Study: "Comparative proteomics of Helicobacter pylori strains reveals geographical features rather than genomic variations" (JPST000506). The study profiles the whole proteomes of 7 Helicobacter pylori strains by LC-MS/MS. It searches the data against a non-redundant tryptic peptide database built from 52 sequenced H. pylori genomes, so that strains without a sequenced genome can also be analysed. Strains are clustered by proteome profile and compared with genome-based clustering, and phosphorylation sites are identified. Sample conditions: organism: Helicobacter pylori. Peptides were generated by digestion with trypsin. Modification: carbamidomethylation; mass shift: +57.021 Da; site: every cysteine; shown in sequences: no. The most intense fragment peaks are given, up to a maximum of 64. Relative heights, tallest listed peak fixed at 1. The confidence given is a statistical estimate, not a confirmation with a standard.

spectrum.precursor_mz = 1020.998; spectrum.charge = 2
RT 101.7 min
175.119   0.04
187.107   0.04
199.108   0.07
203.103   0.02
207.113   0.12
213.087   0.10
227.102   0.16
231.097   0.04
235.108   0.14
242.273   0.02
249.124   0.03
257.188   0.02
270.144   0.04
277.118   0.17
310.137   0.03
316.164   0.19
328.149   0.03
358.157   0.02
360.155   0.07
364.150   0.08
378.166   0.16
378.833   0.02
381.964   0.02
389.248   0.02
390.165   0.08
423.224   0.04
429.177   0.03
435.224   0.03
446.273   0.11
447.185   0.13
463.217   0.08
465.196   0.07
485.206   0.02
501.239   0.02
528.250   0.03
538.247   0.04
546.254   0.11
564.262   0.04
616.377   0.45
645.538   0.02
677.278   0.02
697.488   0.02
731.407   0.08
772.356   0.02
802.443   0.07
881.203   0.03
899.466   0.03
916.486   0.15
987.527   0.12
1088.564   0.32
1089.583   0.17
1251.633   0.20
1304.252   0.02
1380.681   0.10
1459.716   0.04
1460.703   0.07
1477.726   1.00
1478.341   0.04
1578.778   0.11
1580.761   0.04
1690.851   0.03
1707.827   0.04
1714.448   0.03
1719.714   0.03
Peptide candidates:
#1 VSFETPEYTANADGIGTLR	secure
Mods: none | Backbone bonds with an ion: 15 of 18 | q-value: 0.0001
Annotated peaks: [(1477.726, "y14"), (616.377, "y6"), (1088.564, "y11"), (1251.633, "y12"), (316.164, "b3-H2O"), (277.118, "int FE"), (227.102, "int PE"), (378.166, "int FET"), (916.486, "y9"), (235.108, "int SF"), (987.527, "y10"), (207.113, "int SF-CO"), (446.273, "y4"), (546.254, "b5-H2O"), (1578.778, "y15"), (1380.681, "y13"), (213.087, "int ET-H2O"), (463.217, "b4"), (390.165, "int PEY"), (364.150, "int SFE"), (731.407, "y7"), (465.196, "int SFET"), (802.443, "y8"), (199.108, "int TP"), (1460.703, "y14-NH3"), (360.155, "int FET-H2O"), (187.107, "b2"), (231.097, "int ET"), (564.262, "b5"), (175.119, "y1"), (1459.716, "y14-H2O"), (1707.827, "y16"), (435.224, "a4"), (249.124, "int FE-CO"), (310.137, "int ETP-H2O"), (328.149, "int ETP"), (899.466, "y9-NH3"), (389.248, "y3"), (772.356, "b7-H2O"), (203.103, "int ET-CO")]